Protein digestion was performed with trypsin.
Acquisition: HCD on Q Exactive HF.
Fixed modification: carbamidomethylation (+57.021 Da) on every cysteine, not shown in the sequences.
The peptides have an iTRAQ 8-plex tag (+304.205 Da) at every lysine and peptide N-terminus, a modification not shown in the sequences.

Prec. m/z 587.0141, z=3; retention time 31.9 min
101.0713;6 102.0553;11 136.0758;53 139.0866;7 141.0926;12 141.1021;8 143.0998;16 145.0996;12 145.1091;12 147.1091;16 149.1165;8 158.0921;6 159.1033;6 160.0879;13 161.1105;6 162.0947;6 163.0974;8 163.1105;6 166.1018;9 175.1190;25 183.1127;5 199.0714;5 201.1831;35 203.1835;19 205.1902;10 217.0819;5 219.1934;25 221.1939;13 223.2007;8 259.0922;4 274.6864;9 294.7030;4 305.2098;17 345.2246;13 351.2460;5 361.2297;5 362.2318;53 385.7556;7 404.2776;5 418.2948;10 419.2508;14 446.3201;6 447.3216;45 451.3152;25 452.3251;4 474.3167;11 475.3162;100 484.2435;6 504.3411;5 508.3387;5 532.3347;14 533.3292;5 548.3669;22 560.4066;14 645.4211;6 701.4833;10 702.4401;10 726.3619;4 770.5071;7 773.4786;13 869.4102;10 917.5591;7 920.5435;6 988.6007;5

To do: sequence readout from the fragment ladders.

Precursor record: m/z 587.0141 | charge 3+ | neutral mass 1758.020 Da.

b series, read from the N-terminus, starting from a proton (1.007):
b1 419.2508: +418.2435 = N with the terminal +304.21
b2 532.3347: +113.0839 = L/I
b3 645.4211: +113.0864 = L/I
b4 702.4401: +57.0190 = G
b5 773.4786: +71.0385 = A
b6 920.5435: +147.0649 = F
Remainder from the last b ion to MH+ minus water: 820.47 = an unresolved gap

Sequence with mass gaps: NLLGAF[820.47 Da]. Leu and Ile weigh the same, so both are written L.

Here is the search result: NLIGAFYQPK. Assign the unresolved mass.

Gap 820.47 -> YQPK[+304.2054] (820.475)
Its calculated mass is 1758.029 Da, and the precursor gives 1758.020.

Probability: 99%
Ions assigned:
101.07 imm. Q
136.08 imm. Y
274.69 y2++
305.21 cleaved tag
419.25 b1+
451.32 y1+
504.34 a2+
532.33 b2+
548.37 y2+
645.42 b3+
702.44 b4+
773.48 b5+
920.54 b6+